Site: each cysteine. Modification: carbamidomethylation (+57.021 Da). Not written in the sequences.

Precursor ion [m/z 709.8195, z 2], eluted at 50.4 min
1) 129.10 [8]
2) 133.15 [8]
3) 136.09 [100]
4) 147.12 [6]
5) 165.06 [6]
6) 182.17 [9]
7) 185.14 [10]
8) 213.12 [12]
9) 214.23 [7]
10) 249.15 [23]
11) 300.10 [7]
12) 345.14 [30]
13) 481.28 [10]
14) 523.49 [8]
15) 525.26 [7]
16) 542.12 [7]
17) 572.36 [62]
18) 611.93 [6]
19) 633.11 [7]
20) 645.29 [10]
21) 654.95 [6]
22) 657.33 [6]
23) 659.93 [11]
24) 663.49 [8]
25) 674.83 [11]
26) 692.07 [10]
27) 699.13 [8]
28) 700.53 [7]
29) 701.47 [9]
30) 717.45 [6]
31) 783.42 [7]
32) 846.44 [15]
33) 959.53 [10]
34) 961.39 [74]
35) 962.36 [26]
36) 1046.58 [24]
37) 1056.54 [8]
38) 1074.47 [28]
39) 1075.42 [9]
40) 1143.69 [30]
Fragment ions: imm. Y 136.09; y1-NH3 165.06; y1 182.17; b3-NH3 213.12; y2 345.14; b10^2+ 481.28; b6 525.26; b9 846.44; b10 961.39; b10 iso1 962.36; a11 1046.58; b11-H2O 1056.54; b11 1074.47; b11 iso1 1075.42
Candidate: TAGHSASSFDIYY
P(correct): 99%
Close rivals: n/a
Mass error: +6.6 ppm
Share of listed intensity explained: 55%
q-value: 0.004
Observed mass: 1417.624 Da
Residues whose order the peaks leave open: T1-A6, S7-F9

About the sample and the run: The sample was taken from Sus scrofa domesticus. Experimental condition: strain: Duroc; material: seminal plasma extracellular vesicles; method: nano-LC C18, Orbitrap Fusion Lumos, positive mode, data-dependent acquisition. Protease: trypsin. Fragmentation | HCD. Fragment tolerance: 0.5 m/z.